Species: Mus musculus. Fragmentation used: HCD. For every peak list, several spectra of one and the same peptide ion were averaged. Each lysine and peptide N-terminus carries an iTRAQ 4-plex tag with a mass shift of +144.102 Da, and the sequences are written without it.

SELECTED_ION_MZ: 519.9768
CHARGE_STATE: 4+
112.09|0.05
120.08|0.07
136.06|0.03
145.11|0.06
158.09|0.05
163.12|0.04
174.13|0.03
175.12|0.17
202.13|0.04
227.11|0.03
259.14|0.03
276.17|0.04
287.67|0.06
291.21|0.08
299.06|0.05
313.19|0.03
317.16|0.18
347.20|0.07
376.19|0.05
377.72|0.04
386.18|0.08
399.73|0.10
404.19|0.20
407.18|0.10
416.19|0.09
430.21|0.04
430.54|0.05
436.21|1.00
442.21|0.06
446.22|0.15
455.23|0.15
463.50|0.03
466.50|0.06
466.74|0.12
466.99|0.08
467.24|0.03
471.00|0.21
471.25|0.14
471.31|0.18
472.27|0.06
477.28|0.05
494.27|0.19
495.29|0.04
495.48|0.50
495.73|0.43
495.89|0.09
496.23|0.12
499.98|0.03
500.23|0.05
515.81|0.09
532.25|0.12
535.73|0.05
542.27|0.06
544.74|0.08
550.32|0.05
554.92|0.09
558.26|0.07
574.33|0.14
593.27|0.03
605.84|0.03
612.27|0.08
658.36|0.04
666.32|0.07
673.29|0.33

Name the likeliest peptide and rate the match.
GDSPGDSRGDS(+79.97)RGDFATR
Certainty: fairly high, 85%
Other candidates: GDSPGDS(+79.97)RGDSRGDFATR (very low, 15%)
Positional isomers that this scan does not fully resolve.

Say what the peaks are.
175.12: y1 +R, 276.17: y2 +T, 347.20: y3 +A, 494.27: y4 +F, 666.32: y6 +GD, 202.13: b1 +G, 317.16: b2 +D, 404.19: b3 +S, 558.26: b5 +PG, 673.29: b6 +D, 544.74: b10 2+, 158.09: y1-NH3, 259.14: y2-NH3, 446.22: y8-H3PO4 2+, 532.25: y10-H3PO4 2+, 386.18: b3-H2O, 535.73: b10-H2O 2+, 174.13: a1, 376.19: a3, 495.48: p-H3PO4 4+, 416.19: int. GDSR, 112.09: Imm-R-NH3, 120.08: Imm-F, 145.11: tag ion, 495.73: p-H3PO4 4+ isotope

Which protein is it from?
Fibrinogen alpha chain (Fga, E9PV24), residues 273 to 290.